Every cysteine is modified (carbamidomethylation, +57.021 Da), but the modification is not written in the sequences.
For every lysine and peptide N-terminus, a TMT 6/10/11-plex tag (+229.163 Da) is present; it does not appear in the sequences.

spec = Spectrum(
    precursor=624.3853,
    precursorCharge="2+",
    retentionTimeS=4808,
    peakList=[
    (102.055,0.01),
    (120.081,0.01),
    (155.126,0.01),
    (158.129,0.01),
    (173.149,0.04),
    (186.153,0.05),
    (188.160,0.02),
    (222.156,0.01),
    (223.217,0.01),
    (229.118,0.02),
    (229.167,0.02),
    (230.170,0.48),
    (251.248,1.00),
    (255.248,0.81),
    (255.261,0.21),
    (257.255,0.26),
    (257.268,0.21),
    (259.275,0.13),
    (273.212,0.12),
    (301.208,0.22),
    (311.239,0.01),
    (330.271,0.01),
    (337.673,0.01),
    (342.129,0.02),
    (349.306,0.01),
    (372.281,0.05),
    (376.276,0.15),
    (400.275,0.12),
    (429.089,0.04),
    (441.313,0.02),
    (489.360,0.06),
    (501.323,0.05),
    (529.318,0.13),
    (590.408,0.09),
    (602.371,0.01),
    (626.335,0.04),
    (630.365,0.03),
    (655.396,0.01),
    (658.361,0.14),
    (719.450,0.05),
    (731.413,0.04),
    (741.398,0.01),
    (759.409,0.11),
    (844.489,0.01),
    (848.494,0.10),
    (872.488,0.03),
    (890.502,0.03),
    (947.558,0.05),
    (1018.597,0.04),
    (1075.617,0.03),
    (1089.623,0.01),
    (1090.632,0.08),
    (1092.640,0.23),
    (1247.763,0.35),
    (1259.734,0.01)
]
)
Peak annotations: 102.055 = immonium E | 230.170 = cleaved tag | 273.212 = a1 | 301.208 = b1 | 372.281 = a2 | 376.276 = y1 | 400.275 = b2 | 489.360 = y2 | 501.323 = a3 | 529.318 = b3 | 590.408 = y3 | 630.365 = a4 | 658.361 = b4 | 719.450 = y4 | 731.413 = a5 | 741.398 = b5-H2O | 759.409 = b5 | 848.494 = y5 | 872.488 = b6 | 947.558 = y6 | 1247.763 = p
Assignment: AVEETLK
Estimated probability: 0.99
Also possible: nothing close
PTMs: only the fixed ones; Chemical formula: C50[13C]8H100N10[15N]2O17; Calculated monoisotopic mass: 1246.7538 Da; Error: +1.8 ppm; Intensity explained: 41%; Bond coverage: 6 of 6; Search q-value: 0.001; Source protein: Triokinase/FMN cyclase (A0A3Q2CTX9); Location: 480-486; Measured neutral mass: 1246.756 Da; Order not fixed by the main ion series: none

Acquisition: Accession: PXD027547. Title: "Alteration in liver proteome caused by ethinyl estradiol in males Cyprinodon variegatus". The sample comes from Cyprinodon variegatus. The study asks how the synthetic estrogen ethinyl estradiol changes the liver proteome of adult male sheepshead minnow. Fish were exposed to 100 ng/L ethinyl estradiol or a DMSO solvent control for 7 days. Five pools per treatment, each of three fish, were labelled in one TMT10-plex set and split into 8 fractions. Experimental condition: run type: fraction series; material: liver; sex: male; TMT mix: 5 ethinyl estradiol 100 ng/L pools and 5 solvent control (DMSO) pools; time: 7 days exposure. The proteins underwent trypsin digestion. The data come from LTQ Orbitrap Elite.